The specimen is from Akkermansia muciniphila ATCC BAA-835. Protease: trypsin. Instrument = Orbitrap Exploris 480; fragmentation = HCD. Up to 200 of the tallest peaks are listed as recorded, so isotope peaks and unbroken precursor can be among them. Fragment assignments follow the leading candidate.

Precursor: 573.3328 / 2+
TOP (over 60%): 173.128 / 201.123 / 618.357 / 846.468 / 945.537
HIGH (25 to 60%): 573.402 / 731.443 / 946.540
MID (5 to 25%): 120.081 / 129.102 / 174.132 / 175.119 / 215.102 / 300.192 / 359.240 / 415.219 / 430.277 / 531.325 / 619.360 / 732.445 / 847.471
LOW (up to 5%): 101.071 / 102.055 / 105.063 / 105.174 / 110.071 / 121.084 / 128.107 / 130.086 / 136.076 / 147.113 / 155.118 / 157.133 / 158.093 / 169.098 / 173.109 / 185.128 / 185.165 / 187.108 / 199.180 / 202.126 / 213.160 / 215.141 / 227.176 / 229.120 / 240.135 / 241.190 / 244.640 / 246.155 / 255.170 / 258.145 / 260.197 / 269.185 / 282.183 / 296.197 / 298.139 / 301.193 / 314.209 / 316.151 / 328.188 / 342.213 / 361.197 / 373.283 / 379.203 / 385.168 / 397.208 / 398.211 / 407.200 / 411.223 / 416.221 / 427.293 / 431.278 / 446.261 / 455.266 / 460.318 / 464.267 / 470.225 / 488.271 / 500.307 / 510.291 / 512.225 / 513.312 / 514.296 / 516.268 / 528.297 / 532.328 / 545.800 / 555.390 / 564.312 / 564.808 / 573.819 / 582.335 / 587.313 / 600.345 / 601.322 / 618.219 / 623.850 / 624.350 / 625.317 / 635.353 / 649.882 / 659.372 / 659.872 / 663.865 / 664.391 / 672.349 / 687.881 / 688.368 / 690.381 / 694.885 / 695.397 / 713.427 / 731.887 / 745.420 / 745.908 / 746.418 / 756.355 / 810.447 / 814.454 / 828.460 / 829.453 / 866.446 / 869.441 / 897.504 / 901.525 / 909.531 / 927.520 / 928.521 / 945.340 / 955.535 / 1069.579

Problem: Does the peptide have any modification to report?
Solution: Modifications to report: none.

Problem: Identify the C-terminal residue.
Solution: R = arginine.

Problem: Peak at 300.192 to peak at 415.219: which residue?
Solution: The gap comes to 115.027. The residue that fits is aspartate (D), residue mass 115.027.

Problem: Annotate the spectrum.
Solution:
  175.119 y1
  246.155 y2
  359.240 y3
  430.277 y4
  531.325 y5
  618.357 y6
  731.443 y7
  846.468 y8
  945.537 y9
  201.123 b2
  300.192 b3
  415.219 b4
  158.093 y1-NH3
  342.213 y3-NH3
  513.312 y5-H2O
  514.296 y5-NH3
  600.345 y6-H2O
  713.427 y7-H2O
  828.460 y8-H2O
  927.520 y9-H2O
  464.267 y9-H2O 2+
  282.183 b3-H2O
  397.208 b4-H2O
  510.291 b5-H2O
  173.128 a2
  157.133 AL-CO internal
  185.128 AL internal
  185.165 IV-CO internal
  187.108 VD-CO internal
  213.160 IV internal
  215.102 VD internal
  229.120 DL internal
  298.139 DLS-H2O internal
  316.151 DLS internal
  328.188 IVD internal
  174.132 a2 isotope
  202.126 b2 isotope
  301.193 b3 isotope
  398.211 b4-H2O isotope
  416.221 b4 isotope
  431.278 y4 isotope
  532.328 y5 isotope
  619.360 y6 isotope
  732.445 y7 isotope
  847.471 y8 isotope
  928.521 y9-H2O isotope
  946.540 y9 isotope

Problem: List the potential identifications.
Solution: SIVDLSTALAR 0.99

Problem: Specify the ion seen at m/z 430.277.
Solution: The annotation at m/z 430.277 is y4, which stands for the last 4 residues (ALAR), charge 1+.

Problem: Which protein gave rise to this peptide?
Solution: Phosphoenolpyruvate-protein phosphotransferase (Amuc_1756, B2UML8), residues 574 to 584.

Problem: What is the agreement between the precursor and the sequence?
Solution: Error in ppm: +5.1 (calculated m/z 573.3299).